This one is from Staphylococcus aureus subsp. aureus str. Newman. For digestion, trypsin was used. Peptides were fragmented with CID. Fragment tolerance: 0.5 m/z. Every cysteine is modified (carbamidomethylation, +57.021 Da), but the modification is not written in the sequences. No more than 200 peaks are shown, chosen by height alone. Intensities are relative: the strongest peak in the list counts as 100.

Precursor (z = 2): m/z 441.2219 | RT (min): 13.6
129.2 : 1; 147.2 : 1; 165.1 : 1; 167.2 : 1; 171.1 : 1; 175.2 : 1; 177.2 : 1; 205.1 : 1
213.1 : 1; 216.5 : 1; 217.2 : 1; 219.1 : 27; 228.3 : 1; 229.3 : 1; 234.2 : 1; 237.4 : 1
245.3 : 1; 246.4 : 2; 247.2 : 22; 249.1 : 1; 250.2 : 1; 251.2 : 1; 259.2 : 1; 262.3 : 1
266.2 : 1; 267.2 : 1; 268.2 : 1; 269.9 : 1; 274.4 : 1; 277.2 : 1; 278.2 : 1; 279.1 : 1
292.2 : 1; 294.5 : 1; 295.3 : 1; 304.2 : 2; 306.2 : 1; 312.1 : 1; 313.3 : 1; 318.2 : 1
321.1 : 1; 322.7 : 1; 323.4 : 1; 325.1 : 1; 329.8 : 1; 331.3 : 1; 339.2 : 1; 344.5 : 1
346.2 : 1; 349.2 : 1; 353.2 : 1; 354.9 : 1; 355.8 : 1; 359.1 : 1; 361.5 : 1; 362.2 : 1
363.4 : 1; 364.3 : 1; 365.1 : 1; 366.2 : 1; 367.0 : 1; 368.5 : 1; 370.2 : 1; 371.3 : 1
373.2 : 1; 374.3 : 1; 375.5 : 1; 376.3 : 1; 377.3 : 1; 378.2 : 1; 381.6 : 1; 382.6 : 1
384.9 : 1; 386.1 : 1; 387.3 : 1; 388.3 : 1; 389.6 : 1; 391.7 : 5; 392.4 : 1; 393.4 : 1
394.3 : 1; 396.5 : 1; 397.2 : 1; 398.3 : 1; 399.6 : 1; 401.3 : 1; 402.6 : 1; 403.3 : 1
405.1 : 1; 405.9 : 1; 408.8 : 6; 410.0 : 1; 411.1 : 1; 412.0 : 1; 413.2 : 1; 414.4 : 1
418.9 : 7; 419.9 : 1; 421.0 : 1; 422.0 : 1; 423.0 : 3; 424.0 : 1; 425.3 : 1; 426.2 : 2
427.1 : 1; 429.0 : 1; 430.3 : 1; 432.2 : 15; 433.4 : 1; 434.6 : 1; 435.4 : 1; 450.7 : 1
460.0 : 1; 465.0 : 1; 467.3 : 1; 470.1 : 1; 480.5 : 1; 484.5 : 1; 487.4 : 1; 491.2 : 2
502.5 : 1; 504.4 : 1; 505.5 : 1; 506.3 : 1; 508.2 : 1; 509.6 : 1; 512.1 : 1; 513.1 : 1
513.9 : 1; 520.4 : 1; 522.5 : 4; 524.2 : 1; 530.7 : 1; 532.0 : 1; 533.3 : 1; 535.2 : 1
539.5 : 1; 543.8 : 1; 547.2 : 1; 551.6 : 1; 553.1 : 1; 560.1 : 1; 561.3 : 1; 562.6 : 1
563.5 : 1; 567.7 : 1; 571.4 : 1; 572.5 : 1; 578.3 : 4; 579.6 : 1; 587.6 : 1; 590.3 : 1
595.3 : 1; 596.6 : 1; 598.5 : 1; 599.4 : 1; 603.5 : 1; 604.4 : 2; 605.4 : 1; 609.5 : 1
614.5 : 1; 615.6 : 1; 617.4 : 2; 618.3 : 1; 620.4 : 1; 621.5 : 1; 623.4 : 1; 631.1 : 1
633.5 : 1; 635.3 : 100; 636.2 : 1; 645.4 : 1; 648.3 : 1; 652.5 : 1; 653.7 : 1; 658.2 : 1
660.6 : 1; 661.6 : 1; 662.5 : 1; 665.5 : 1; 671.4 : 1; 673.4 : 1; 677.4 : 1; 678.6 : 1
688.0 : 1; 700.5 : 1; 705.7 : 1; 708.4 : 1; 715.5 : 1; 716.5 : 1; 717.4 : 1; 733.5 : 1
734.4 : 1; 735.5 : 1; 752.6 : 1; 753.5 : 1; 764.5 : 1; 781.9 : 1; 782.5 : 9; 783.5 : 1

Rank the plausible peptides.
VFGSEQSK
Reliability: high, 99%
Other candidates: none

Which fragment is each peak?
a2 at 219.1 | y4++ at 246.4 | b2 at 247.2 | y7++ at 391.7 | p-H2O++ at 432.2 | y4 at 491.2 | y5 at 578.3 | y6-H2O at 617.4 | y6-H2O isotope at 618.3 | y6 at 635.3 | y6 isotope at 636.2 | y7 at 782.5 | y7 isotope at 783.5

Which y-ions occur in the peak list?
y4, y5, y6 and y7.